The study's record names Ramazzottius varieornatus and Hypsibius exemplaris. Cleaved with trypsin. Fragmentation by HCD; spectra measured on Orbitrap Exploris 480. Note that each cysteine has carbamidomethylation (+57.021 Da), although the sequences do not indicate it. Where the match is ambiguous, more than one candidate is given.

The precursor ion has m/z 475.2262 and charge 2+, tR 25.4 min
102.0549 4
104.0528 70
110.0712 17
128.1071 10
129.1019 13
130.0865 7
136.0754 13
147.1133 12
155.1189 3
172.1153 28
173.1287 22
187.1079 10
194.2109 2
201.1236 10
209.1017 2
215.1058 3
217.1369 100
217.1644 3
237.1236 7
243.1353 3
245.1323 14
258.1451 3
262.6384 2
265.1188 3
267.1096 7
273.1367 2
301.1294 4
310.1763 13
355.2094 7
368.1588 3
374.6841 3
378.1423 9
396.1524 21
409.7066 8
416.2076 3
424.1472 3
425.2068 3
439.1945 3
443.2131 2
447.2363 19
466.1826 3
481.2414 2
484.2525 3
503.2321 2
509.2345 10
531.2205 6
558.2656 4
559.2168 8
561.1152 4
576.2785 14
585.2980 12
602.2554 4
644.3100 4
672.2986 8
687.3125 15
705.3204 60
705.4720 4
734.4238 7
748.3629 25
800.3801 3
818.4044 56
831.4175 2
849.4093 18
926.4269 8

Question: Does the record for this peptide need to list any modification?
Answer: No modifications to list.

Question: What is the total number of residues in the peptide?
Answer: It contains 7 residues.

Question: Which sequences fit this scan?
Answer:
  MLEEHYK [secure]

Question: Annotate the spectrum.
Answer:
- 147.1133: y1
- 310.1763: y2
- 447.2363: y3
- 576.2785: y4
- 705.3204: y5
- 818.4044: y6
- 409.7066: y6++
- 245.1323: b2
- 129.1019: y1-H2O
- 130.0865: y1-NH3
- 558.2656: y4-H2O
- 687.3125: y5-H2O
- 217.1369: a2
- 243.1353: int(LE)
- 267.1096: int(EH)
- 273.1367: int(HY-CO)
- 301.1294: int(HY)
- 378.1423: int(EEH-H2O)
- 396.1524: int(EEH)
- 509.2345: int(LEEH)
- 559.2168: int(EEHY)
- 102.0549: E immonium
- 104.0528: M immonium
- 110.0712: H immonium
- 136.0754: Y immonium

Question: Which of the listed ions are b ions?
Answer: b2.